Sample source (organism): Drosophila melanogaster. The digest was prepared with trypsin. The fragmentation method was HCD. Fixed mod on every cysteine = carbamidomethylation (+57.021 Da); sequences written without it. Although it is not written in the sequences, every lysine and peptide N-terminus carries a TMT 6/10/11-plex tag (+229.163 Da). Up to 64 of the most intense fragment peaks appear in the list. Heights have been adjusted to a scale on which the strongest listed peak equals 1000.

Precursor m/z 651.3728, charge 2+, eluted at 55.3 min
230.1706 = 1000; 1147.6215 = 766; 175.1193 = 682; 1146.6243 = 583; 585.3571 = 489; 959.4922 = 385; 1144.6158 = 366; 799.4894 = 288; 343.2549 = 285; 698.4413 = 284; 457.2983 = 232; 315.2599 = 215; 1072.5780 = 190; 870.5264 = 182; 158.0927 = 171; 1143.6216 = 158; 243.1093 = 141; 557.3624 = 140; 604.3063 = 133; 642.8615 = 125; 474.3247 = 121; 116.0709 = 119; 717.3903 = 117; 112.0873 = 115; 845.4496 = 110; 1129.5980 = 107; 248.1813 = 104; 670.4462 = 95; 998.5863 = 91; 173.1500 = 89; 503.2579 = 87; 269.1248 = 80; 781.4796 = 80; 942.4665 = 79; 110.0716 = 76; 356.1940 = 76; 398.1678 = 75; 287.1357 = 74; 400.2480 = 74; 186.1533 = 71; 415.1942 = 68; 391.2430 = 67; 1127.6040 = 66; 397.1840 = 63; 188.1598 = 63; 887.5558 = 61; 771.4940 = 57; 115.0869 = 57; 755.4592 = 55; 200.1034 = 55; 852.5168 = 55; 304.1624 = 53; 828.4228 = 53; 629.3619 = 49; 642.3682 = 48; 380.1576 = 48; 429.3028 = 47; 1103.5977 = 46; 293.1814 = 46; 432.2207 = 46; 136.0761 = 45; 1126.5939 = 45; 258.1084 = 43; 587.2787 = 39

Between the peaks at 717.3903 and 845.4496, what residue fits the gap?
The spacing comes out at 128.0593. That corresponds to glutamine (Q), residue mass 128.0586.

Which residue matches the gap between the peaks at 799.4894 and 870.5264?
Observed 71.0370, residue mass 71.0371, matched to alanine (A).

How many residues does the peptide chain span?
Number of residues: 9.

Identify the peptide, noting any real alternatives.
LNQLTAQER
How sure: 99%
Alternative assignments: none close

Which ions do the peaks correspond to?
112.09 imm. R-NH3, 158.09 y1-NH3, 175.12 y1, 200.10 int AQ, 230.17 intact tag, 243.11 int NQ, 258.11 int QE, 287.14 y2-NH3, 304.16 y2, 315.26 a1, 343.25 b1, 356.19 int NQL, 415.19 y3-NH3, 429.30 a2, 432.22 y3, 457.30 b2, 503.26 y4, 557.36 a3, 585.36 b3, 587.28 y5-NH3, 604.31 y5, 642.37 prec-H2O^2+, 642.86 prec-NH3^2+, 670.45 a4, 698.44 b4, 717.39 y6, 771.49 a5, 781.48 b5-H2O, 799.49 b5, 828.42 y7-NH3, 845.45 y7, 852.52 b6-H2O, 870.53 b6, 942.47 y8-NH3, 959.49 y8, 998.59 b7

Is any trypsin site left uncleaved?
No missed cleavages.

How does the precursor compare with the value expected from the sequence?
Theoretical m/z = 651.3724, thus error = +0.6 ppm.

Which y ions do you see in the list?
y1, y2, y3, y4, y5, y6, y7 and y8.

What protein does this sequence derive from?
LD31448p (Dmel\CG8149, Q9VHC8), residues 179 to 187.